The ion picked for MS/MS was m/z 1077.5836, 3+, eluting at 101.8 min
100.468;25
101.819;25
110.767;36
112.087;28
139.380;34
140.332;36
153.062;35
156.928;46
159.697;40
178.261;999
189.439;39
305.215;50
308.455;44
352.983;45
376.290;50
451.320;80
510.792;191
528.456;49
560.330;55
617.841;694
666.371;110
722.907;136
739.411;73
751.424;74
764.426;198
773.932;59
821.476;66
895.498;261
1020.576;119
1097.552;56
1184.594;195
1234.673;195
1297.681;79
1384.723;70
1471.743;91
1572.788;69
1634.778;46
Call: [+304.2071]-YRIPADVDPLTITSSLSSDGVLTVN[-17.0265]GPR (outside chance, 35%)
Measured neutral mass: 3229.729 Da
Matched peaks:
112.087 → immonium R-NH3
305.215 → intact tag
510.792 → b6++
560.330 → b7++
617.841 → b8++
666.371 → b9++
722.907 → b10++
739.411 → y7
764.426 → b11-H2O++
821.476 → b12-NH3++
895.498 → y9
1020.576 → b6
1097.552 → y11
1184.594 → y12
1234.673 → b8
1297.681 → y13
1384.723 → y14
1471.743 → y15
1572.788 → y16

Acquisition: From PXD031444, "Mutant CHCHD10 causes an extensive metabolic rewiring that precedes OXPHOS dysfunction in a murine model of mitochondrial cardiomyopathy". Sample organism: Mus musculus. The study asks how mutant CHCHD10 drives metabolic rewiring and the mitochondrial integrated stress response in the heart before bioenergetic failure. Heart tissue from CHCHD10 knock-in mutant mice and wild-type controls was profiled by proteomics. Sample conditions: material: heart. The digest was prepared with trypsin. Recorded with HCD fragmentation (instrument: Orbitrap Fusion Lumos).